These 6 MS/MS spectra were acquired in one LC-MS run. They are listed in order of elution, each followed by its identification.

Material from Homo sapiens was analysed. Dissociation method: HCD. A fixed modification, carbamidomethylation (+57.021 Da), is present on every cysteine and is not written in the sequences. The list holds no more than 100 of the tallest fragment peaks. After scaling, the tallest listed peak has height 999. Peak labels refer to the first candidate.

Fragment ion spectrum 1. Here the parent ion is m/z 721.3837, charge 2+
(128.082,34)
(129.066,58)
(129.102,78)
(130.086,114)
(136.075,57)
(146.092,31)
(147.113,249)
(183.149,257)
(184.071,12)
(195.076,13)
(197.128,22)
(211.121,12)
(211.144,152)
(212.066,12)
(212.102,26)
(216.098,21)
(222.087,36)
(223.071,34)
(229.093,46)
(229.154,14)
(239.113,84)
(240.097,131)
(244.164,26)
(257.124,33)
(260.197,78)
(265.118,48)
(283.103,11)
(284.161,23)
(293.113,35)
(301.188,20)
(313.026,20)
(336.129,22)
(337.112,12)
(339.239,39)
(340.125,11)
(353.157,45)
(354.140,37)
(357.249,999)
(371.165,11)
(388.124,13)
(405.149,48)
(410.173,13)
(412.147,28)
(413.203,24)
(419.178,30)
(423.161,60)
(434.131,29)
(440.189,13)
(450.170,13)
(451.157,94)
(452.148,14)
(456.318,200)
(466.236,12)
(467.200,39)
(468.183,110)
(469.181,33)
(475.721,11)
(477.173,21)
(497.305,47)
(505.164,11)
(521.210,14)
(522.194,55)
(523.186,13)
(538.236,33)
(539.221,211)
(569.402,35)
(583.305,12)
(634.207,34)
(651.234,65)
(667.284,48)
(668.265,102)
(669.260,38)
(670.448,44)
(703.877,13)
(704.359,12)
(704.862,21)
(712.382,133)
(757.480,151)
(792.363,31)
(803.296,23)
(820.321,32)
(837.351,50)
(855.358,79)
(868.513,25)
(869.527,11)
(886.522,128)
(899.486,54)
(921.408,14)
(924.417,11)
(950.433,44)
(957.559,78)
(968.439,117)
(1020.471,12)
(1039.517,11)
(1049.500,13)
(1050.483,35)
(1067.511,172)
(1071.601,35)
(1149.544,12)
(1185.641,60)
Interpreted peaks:
147.113	y1 +K
260.197	y2 +I
357.249	y3 +P
456.318	y4 +V
569.402	y5 +I
670.448	y6 +T
757.480	y7 +S
886.522	y8 +E
957.559	y9 +A
1071.601	y10 +N
1185.641	y11 +N
257.124	b2 +QQ
371.165	b3 +N
129.102	y1-18
130.086	y1-17
339.239	y3-18
868.513	y8-18
239.113	b2-18
240.097	b2-17
353.157	b3-18
354.140	b3-17
467.200	b4-18
468.183	b4-17
538.236	b5-18
539.221	b5-17
667.284	b6-18
668.265	b6-17
855.358	b8-18
968.439	b9-18
1067.511	b10-18
712.382	parent-18^2
183.149	PI-28 internal
197.128	VP internal
211.144	PI internal
229.093	NN internal
Proposed peptide: QQNNAESTIVPIK
Confidence: firm

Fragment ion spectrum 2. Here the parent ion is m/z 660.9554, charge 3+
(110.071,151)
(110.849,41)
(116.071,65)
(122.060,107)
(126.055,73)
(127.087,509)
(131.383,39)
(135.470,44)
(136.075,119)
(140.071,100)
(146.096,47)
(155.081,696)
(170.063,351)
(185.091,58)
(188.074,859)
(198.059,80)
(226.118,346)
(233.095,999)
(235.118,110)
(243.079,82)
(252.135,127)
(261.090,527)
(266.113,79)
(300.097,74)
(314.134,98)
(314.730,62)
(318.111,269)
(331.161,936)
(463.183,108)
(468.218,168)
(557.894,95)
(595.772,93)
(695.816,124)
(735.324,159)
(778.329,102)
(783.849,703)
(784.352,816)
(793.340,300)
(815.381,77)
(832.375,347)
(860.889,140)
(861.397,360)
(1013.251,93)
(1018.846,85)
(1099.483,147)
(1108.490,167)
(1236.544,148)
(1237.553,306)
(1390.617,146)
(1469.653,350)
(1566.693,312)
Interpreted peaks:
331.161	y4
468.218	y5 +H
793.340	y8 +MGH
1108.490	y11 +SEV
1469.653	y14 +PTY
735.324	y14^2
1566.693	y15 +P
783.849	y15^2
832.375	y16^2 +P
860.889	y17^2 +G
261.090	b2 +ME
318.111	b3 +G
243.079	b2-18
300.097	b3-18
233.095	a2
127.087	GP-28 internal
155.081	GP internal
226.118	PGA internal
235.118	HP internal
252.135	GPP internal
463.183	MGHH internal
110.071	Imm-H
136.075	Imm-Y
784.352	y15^2 isotope
Proposed peptide: MEGPPPTYSEVMGHHPGAS
Confidence: good

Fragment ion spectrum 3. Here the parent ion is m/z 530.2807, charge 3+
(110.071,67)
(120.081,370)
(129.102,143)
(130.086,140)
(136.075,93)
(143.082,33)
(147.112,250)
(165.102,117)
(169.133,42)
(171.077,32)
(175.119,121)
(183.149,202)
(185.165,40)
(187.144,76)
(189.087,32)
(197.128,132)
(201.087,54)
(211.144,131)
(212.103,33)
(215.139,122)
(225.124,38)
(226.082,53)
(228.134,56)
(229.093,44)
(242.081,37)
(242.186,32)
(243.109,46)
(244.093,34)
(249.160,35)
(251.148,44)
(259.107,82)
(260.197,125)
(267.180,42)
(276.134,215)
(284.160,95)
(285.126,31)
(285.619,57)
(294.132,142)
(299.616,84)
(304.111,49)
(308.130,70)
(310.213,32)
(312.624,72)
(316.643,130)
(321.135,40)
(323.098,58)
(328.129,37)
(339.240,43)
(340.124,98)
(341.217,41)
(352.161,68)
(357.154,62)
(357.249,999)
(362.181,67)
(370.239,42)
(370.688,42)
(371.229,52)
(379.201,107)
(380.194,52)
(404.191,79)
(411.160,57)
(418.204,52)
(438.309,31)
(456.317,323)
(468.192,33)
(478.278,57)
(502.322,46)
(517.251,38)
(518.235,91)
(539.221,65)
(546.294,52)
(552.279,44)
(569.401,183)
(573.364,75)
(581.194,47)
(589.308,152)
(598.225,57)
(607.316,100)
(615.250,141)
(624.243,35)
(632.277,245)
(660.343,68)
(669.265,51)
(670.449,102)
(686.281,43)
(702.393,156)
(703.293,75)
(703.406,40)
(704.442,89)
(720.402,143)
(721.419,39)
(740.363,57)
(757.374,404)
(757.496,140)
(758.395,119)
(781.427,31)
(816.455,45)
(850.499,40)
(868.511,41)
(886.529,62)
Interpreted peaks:
147.112	y1 +K
260.197	y2 +I
357.249	y3 +P
456.317	y4 +V
569.401	y5 +I
670.449	y6 +T
886.529	y8 +ES
276.134	b2 +FQ
404.191	b3 +Q
518.235	b4 +N
632.277	b5 +N
129.102	y1-18
130.086	y1-17
242.186	y2-18
339.240	y3-18
438.309	y4-18
370.239	y7-18^2
868.511	y8-18
259.107	b2-17
615.250	b5-17
686.281	b6-17
310.213	IVP internal
357.154	QNN internal
120.081	Imm-F
Proposed peptide: FQQNNAESTIVPIK
Confidence: firm

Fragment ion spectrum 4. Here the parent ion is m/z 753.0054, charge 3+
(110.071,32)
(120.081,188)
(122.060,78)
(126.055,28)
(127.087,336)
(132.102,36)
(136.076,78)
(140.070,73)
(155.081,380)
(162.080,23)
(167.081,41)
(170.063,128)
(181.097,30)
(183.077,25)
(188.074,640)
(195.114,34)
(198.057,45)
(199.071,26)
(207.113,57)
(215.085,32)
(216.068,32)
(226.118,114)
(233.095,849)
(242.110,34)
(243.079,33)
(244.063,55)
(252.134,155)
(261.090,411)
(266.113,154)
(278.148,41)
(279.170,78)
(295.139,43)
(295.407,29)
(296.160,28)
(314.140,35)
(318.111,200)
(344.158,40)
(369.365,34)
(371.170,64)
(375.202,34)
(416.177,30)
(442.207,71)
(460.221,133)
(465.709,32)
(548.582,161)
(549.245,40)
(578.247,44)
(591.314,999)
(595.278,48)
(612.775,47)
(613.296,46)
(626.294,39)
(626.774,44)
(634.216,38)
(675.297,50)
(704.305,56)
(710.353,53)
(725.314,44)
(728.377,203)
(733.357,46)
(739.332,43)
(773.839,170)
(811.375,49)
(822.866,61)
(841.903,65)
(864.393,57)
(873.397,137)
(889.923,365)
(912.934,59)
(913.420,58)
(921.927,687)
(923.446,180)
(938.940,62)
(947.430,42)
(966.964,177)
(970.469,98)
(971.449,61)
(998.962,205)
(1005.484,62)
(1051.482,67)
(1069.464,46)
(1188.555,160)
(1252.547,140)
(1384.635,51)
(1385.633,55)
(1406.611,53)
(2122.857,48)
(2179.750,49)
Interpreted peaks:
132.102	y1 +L
279.170	y2 +F
591.314	y6
728.377	y7 +H
1384.635	y13
921.927	y17^2
998.962	y19^2 +GP
261.090	b2 +ME
318.111	b3 +G
710.353	y7-18
1005.484	y10-64
1051.482	y10-18
864.393	y16-18^2
889.923	y17-64^2
966.964	y19-64^2
243.079	b2-18
233.095	a2
127.087	GP-28 internal
155.081	GP internal
195.114	PP internal
226.118	PGA internal
252.134	GPP internal
278.148	PPT-18 internal
296.160	PPT internal
460.221	PGASF internal
578.247	PTYSE internal
675.297	PPTYSE internal
110.071	Imm-H
120.081	Imm-F
136.076	Imm-Y
1385.633	y13 isotope
Proposed peptide: MEGPPPTYSEVM[Oxidation]GHHPGASFL
Confidence: good

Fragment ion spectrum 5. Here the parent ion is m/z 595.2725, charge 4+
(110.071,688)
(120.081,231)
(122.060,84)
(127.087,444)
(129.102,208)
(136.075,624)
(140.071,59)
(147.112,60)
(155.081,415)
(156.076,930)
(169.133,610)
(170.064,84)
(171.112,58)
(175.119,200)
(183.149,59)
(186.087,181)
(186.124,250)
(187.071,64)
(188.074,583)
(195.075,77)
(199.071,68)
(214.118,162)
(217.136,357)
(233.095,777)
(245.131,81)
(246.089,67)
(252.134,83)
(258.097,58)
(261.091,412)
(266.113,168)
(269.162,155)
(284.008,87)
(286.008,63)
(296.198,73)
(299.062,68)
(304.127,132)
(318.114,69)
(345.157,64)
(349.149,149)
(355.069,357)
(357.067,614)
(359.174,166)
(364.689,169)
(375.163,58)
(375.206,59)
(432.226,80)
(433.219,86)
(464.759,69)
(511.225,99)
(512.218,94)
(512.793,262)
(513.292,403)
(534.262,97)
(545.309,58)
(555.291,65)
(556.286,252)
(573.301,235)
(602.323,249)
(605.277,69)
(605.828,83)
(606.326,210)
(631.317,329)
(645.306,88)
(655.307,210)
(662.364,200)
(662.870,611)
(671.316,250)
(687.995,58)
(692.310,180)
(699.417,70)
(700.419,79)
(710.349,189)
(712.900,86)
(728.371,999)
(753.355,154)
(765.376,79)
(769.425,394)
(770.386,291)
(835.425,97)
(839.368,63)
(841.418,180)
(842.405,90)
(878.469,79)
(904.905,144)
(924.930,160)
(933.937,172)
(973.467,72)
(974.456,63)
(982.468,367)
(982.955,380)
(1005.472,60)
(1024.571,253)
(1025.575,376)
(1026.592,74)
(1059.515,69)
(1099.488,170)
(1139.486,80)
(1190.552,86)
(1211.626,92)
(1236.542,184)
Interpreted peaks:
156.076	y1 +H
269.162	y2 +L
252.134	y4^2 +SF
631.317	y6 +GA
728.371	y7 +P
364.689	y7^2
433.219	y8^2 +H
1059.515	y10 +GH
1190.552	y11 +M
645.306	y12^2 +V
753.355	y14^2 +SE
933.937	y17^2 +PTY
982.468	y18^2 +P
655.307	y18^3
261.091	b2 +ME
318.114	b3 +G
512.218	b5 +PP
556.286	y5-18
924.930	y17-18^2
973.467	y18-18^2
692.310	b7-18
233.095	a2
573.301	PGASFL internal
110.071	Imm-H
120.081	Imm-F
136.075	Imm-Y
Proposed peptide: MEGPPPTYSEVMGHHPGASFLH
Confidence: firm

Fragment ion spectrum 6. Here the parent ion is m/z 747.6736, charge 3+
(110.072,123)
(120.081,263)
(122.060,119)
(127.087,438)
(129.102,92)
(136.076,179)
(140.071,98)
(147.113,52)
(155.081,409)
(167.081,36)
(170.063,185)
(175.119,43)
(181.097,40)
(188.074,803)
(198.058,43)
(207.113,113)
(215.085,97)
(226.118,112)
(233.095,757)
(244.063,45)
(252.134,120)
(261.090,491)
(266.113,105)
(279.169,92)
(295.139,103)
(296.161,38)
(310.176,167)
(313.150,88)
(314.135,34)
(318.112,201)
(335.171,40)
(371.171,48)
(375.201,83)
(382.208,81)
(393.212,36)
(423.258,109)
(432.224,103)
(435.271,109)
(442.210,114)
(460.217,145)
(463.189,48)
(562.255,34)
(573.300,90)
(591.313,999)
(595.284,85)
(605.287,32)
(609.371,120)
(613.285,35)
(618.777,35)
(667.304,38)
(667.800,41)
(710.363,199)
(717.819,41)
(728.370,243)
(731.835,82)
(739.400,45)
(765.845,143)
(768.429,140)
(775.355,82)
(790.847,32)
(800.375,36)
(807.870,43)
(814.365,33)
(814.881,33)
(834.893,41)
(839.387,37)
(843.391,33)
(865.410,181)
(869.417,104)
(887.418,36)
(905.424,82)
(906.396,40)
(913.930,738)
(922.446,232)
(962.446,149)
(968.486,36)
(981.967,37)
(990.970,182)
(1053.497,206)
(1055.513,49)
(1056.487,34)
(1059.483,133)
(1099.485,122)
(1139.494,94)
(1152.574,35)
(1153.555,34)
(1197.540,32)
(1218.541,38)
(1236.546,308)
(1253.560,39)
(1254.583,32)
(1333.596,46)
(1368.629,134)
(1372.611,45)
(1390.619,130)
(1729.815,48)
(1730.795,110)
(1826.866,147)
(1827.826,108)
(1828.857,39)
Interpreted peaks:
279.169	y2 +FL
591.313	y6
728.370	y7 +H
922.446	y9 +GH
1053.497	y10 +M
1152.574	y11 +V
1368.629	y13 +SE
1729.815	y16 +PTY
865.410	y16^2
1826.866	y17 +P
913.930	y17^2
962.446	y18^2 +P
990.970	y19^2 +G
261.090	b2 +ME
318.112	b3 +G
573.300	y6-18
710.363	y7-18
807.870	y15-18^2
981.967	y19-18^2
233.095	a2
127.087	GP-28 internal
155.081	GP internal
226.118	PGA internal
252.134	GPP internal
296.161	PPT internal
313.150	PGAS internal
393.212	PPPT internal
460.217	PGASF internal
463.189	MGHH internal
110.072	Imm-H
120.081	Imm-F
136.076	Imm-Y
Proposed peptide: MEGPPPTYSEVMGHHPGASFL
Confidence: firm